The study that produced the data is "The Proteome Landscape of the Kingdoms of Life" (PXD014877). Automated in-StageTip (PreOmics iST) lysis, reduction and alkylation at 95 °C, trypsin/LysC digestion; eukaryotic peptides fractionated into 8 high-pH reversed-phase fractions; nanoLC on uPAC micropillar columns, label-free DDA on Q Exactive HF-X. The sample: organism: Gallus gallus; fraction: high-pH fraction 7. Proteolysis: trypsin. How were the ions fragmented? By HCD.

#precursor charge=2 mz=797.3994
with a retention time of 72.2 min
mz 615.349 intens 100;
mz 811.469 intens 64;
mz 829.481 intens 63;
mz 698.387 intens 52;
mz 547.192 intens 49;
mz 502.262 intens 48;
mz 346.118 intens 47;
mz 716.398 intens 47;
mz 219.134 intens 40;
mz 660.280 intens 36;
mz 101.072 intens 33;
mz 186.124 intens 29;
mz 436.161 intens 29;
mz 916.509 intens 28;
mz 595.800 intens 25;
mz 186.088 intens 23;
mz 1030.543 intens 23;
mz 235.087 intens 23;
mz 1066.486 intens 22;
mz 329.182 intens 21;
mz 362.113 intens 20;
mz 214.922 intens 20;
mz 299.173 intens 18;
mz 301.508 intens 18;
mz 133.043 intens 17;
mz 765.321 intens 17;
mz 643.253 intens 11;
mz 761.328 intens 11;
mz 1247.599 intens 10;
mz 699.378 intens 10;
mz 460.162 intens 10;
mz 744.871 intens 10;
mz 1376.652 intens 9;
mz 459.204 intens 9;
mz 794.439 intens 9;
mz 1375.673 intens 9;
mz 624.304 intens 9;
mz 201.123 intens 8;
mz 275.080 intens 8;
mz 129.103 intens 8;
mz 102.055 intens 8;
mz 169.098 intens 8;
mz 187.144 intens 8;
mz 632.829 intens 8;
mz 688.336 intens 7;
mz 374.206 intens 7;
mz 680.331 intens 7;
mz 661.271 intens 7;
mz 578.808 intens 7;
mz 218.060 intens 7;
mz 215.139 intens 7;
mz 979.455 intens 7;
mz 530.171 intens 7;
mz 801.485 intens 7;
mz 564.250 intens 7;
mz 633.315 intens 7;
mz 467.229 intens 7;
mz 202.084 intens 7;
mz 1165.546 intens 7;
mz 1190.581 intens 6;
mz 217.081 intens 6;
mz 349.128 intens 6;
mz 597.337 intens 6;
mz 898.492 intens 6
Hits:
1. TSK(cam)QITISNC(cam)GQLS - low
2. (cam)-TSKQITISNC(cam)GQLS - very low
Too few site-determining ions to place the modification firmly.
Measured neutral mass: 1592.784 Da
Peak labels for the first candidate: 615.349 b(5) | 811.469 b(7)-H2O | 829.481 b(7) | 698.387 b(6)-H2O | 502.262 b(4) | 346.118 int. C(cam)GQ | 716.398 b(6) | 219.134 y(2) | 660.280 y(6)-H2O | 101.072 imm. Q | 916.509 b(8) | 595.800 b(10)^2 | 186.088 int. GQ | 1030.543 b(9) | 329.182 y(3)-H2O | 362.113 int. SNC(cam) | 299.173 int. GQL | 133.043 imm. C(cam) | 765.321 y(7) | 1247.599 b(11) | 699.378 b(6)-NH3 | 460.162 int. NC(cam)GQ | 744.871 b(13)^2 | 459.204 int. C(cam)GQL | 1375.673 b(12) | 624.304 b(11)^2 | 201.123 y(2)-H2O | 275.080 int. NC(cam) | 187.144 int. IT-CO | 688.336 b(12)^2 | 374.206 b(3) | 661.271 y(6)-NH3 | 218.060 int. C(cam)G | 215.139 int. IT | 979.455 y(9) | 801.485 a(7) | 564.250 y(5) | 202.084 int. SN | 1190.581 b(10) | 597.337 b(5)-H2O | 898.492 b(8)-H2O